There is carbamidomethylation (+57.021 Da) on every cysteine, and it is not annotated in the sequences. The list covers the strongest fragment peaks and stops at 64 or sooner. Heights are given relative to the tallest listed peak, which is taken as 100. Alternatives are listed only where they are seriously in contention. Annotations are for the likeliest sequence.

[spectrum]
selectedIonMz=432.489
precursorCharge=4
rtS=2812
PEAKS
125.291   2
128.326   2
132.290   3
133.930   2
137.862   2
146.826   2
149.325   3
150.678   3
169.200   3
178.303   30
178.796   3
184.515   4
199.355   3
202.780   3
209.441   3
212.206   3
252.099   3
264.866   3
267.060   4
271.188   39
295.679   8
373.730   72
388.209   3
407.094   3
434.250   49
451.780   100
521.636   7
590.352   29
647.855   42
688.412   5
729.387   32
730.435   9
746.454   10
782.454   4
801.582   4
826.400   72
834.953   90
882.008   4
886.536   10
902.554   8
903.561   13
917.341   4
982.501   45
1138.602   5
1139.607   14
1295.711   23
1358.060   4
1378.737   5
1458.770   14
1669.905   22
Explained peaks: c8²⁺ at 451.780, c7²⁺ at 373.730, c6 at 590.352, c7 at 746.454, c8 at 902.554, c6²⁺ at 295.679
Candidate sequences: {"GHPPALRRRPWNNR": "40%"}
Neutral mass: 1725.927 Da

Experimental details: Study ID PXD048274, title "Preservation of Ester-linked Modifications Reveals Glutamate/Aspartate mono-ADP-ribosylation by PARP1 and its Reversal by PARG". Taxon: Homo sapiens. The study develops sample preparation that preserves labile ester-linked modifications to detect aspartate/glutamate mono-ADP-ribosylation by PARP1 and its removal by PARG. These runs are mono-ADP-ribose peptide enrichments (AbD43647 antibody) from H2O2-treated HPF1 knockout U2OS cells, prepared as whole cell lysate or nuclear soluble fraction and acquired with HCD- or ETD-based methods. Experimental condition: strain: U2OS; material: cells; genotype: HPF1 knockout; treatment: hydrogen peroxide; dose: 2 mM; time: 10 min; extract: nuclear soluble fraction, mono-ADP-ribose peptide enrichment. Protein digestion was performed with trypsin. Mass spectrometer Orbitrap Fusion Lumos, fragmentation ETD.